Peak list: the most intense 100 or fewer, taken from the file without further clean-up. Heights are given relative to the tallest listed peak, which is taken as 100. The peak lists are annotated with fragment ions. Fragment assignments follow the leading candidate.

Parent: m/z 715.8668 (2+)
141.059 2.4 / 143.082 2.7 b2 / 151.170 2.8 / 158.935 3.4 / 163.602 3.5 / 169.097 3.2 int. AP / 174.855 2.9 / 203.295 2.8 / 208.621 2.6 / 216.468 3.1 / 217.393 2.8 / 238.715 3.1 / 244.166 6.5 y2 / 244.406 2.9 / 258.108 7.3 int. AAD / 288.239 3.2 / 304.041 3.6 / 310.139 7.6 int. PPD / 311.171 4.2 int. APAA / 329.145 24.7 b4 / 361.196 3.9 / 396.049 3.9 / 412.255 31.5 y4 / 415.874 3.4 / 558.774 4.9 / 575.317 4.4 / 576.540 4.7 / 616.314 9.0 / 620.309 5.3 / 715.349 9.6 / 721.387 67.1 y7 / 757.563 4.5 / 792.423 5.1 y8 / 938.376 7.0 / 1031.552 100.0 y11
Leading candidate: AAADAPAAAPPDPAPK (90%)
Mods: none | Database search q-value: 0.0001 | Stretches of unproven order: A3-D4, P6-A8, P10-D12, P13-A14, P15-K16

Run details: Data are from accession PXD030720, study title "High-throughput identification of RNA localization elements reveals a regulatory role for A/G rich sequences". The analysed material came from Mus musculus. Experimental condition: material: RNA pull-down eluate from differentiated neuronal cell lysate; extract: desthiobiotinylated RNA affinity purification. Protease for the digest: trypsin. MS/MS acquired on Q Exactive HF. Fragment m/z values are singly charged equivalents where a charge could be assigned, and as recorded otherwise.